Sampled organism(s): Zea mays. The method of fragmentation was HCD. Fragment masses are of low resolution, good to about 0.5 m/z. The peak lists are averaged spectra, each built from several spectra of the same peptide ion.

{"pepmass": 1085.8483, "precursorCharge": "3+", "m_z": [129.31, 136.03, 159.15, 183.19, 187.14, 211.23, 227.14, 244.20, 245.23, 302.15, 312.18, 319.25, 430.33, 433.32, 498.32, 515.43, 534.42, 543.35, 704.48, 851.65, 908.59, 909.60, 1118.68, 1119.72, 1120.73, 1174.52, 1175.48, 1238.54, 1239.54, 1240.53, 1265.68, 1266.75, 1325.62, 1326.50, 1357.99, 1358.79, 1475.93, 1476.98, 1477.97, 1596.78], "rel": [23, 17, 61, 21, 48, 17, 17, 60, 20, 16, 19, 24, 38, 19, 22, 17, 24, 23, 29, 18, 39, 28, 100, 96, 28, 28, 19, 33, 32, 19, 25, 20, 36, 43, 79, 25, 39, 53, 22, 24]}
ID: SVDQLPM[+15.9949]NYGDEHYDPLFPLGFGLTTQGK
ID confidence: 0.90
Could also be: nothing close
Mods: oxidation on M7
Molecular formula: C147H215N35O47S
Explained intensity: 45%
Cleavages seen: 12 of 28
Peak assignments: imm(Y) (136.03); a2 (159.15); b2 (187.14); b3 (302.15); b4 (430.33); y4 (433.32); a5 (515.43); y5 (534.42); b5 (543.35); y7 (704.48); y8 (851.65); y9 (908.59); y9 iso1 (909.60); y11 (1118.68); b20++ (1174.52); y12 (1265.68); y12 iso1 (1266.75); y14 (1475.93)